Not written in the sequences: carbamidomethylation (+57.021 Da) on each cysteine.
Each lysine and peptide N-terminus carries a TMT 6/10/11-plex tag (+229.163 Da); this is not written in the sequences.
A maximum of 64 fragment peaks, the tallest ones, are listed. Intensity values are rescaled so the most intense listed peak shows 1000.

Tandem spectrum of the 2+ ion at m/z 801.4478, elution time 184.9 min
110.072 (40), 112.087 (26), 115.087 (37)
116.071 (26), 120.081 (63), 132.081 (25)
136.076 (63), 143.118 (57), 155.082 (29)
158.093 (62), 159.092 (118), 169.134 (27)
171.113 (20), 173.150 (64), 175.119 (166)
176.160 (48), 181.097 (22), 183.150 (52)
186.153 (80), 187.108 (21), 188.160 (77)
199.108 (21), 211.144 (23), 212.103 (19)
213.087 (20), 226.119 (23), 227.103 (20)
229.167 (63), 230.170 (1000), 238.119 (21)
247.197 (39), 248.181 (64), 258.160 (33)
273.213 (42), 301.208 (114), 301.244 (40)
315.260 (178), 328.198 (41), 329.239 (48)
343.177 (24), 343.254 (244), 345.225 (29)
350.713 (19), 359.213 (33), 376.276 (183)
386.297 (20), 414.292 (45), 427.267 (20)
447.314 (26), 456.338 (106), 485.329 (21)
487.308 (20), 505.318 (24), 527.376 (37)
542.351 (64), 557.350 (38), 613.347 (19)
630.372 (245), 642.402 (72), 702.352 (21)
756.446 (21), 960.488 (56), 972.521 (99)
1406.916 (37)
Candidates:
1) LLADNTDWVGIR [firm]
Elemental formula: C69[13C]4H117N18[15N]O21
Theoretical neutral mass: 1600.8776 Da
Error: +2.2 ppm
Explained intensity: 58%
Taxon: Emiliania huxleyi
Order not fixed by the main ion series: T6-D7, W8-V9, G10-I11
Fragment matches:
175.119 y1
345.225 y3
630.372 y5
960.488 y8
343.254 b1
456.338 b2
527.376 b3
642.402 b4
756.446 b5
972.521 b7
158.093 y1-NH3
328.198 y3-NH3
427.267 y4-NH3
613.347 y5-NH3
315.260 a1
343.177 internal-WVG
112.087 Imm-R-NH3
159.092 Imm-W
230.170 cleaved tag

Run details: This sample is of Emiliania huxleyi origin. The protease used was trypsin. MS/MS on Q Exactive HF, fragmentation by HCD.